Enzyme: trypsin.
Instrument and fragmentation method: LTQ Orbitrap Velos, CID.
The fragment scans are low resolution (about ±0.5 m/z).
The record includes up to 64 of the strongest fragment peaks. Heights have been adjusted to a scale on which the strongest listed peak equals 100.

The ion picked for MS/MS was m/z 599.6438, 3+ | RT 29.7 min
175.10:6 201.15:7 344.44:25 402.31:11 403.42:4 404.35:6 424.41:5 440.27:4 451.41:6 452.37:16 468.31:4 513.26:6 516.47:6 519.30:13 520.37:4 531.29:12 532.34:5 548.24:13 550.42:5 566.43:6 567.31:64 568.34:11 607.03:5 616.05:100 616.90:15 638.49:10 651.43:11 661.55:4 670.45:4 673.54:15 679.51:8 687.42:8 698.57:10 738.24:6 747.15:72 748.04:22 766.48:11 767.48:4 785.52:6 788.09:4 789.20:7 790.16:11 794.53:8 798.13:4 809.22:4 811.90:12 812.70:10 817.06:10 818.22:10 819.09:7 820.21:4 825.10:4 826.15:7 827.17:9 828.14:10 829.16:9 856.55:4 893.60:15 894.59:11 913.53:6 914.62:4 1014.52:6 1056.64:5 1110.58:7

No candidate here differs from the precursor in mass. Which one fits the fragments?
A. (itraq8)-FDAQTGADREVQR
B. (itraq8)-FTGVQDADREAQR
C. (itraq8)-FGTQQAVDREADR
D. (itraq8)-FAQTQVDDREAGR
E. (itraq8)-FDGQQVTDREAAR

Option A, (itraq8)-FDAQTGADREVQR.

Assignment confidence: near certain
Ions assigned: y1+ = 175.10 | y5++ = 344.44 | y3+ = 402.31 | y3+ M+1 = 403.42 | a1+ = 424.41 | b1+ = 452.37 | y4-H2O+ = 513.26 | y9++ = 516.47 | y4+ = 531.29 | y4+ M+1 = 532.34 | b2+ = 567.31 | b2+ M+1 = 568.34 | y11++ = 616.05 | b3+ = 638.49 | y5-NH3+ = 670.45 | y12++ = 673.54 | y5+ = 687.42 | b10++ = 698.57 | b4+ = 766.48 | b4+ M+1 = 767.48 | b12++ = 811.90 | y8-NH3+ = 913.53 | y9-NH3+ = 1014.52 | b8+ = 1110.58